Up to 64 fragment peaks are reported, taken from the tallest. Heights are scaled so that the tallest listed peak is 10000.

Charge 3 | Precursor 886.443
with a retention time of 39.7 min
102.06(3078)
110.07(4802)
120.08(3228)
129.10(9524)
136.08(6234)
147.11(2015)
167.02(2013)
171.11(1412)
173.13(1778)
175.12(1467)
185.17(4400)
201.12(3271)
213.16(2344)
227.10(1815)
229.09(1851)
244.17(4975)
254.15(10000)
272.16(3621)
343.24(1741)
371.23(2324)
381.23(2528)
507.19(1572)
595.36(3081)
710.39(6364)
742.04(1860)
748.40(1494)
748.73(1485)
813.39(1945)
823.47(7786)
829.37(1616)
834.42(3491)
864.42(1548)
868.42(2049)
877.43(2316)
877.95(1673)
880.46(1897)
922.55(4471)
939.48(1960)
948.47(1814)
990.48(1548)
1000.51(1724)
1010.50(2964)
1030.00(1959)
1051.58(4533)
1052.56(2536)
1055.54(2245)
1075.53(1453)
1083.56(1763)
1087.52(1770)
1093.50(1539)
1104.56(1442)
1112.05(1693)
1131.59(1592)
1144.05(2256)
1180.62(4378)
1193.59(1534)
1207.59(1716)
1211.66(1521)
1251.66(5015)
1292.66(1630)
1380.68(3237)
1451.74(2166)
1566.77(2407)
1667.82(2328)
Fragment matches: {"y1 +K": 147.11, "y2 +P": 244.17, "y3 +H": 381.23, "y5 +LT": 595.36, "y6 +D": 710.39, "y7 +L": 823.47, "y8 +V": 922.55, "y9 +E": 1051.58, "y10 +E": 1180.62, "y11 +A": 1251.66, "y12 +E": 1380.68, "y13 +A": 1451.74, "y14 +D": 1566.77, "y15 +T": 1667.82, "y15^2": 834.42, "y17^2 +DL": 948.47, "y18^2 +Y": 1030.00, "y20^2 +NN": 1144.05, "y21^2 +V": 1193.59, "b3 +ASL": 272.16, "b4 +V": 371.23, "b9": 990.48, "b22^2": 1207.59, "y1-H2O": 129.10, "b3-H2O": 254.15, "a4": 343.24, "SL-CO internal": 173.13, "LV-CO internal": 185.17, "SL internal": 201.12, "LV internal": 213.16, "NN internal": 229.09, "NNYD internal": 507.19, "imm(E)": 102.06, "imm(H)": 110.07, "imm(Y)": 136.08}
Potential peptides:
1. ASLVNNYDLTDAEAEEVLDLTHPK: 0.99
Elemental formula: C115H181N29O43
Share of listed intensity explained: 70%
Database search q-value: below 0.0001
Protein: dolichyl-phosphooligosaccharide-protein glycotransferase (MMP1424, Q6LXC8)
Protein's organism: Methanococcus maripaludis
Precursor neutral mass: 2656.307 Da
Order not shown by the fragments: A1-L3, D8-L9, L20-T21

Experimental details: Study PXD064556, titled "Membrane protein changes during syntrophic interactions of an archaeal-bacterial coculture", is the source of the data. Species in the dataset: Nitratidesulfovibrio vulgaris str. Hildenborough and Methanococcus maripaludis S2. Conditions of this sample: treatment: monoculture; material: whole cells; medium: CCMA medium, anaerobic, 37 °C; time: stationary phase. The peptides result from digestion with trypsin. Acquisition details: instrument Orbitrap Exploris 480, fragmentation HCD.